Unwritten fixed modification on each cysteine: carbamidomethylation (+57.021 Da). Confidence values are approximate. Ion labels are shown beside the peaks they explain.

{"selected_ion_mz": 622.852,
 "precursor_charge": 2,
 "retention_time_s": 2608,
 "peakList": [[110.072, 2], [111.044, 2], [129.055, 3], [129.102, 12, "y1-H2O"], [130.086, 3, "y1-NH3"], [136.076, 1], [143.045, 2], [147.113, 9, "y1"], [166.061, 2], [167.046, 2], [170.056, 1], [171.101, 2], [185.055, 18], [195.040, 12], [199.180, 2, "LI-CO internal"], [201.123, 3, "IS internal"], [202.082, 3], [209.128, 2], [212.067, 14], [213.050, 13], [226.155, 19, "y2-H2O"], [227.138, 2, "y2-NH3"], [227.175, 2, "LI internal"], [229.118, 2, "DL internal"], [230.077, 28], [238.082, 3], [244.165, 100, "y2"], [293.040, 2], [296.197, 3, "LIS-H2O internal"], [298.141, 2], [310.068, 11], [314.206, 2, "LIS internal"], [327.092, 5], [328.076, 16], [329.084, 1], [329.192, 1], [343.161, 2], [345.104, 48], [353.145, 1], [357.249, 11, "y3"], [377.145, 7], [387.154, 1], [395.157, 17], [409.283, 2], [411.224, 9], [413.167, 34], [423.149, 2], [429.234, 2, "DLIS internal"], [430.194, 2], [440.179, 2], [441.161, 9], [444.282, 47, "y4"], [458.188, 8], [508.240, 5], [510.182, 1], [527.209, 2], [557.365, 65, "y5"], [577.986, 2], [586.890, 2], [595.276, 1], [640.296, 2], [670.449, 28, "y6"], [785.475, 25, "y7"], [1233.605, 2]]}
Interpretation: (carb)-KKCDLISIPK
Confidence: good
Also possible: none in contention
Mods: carbamylation on the N-terminus
Molecular formula: C54H97N15O16S
Calculated monoisotopic mass: 1243.6958 Da
Protein's organism: Homo sapiens

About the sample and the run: Sample source (organism): Homo sapiens. Fragmented using HCD.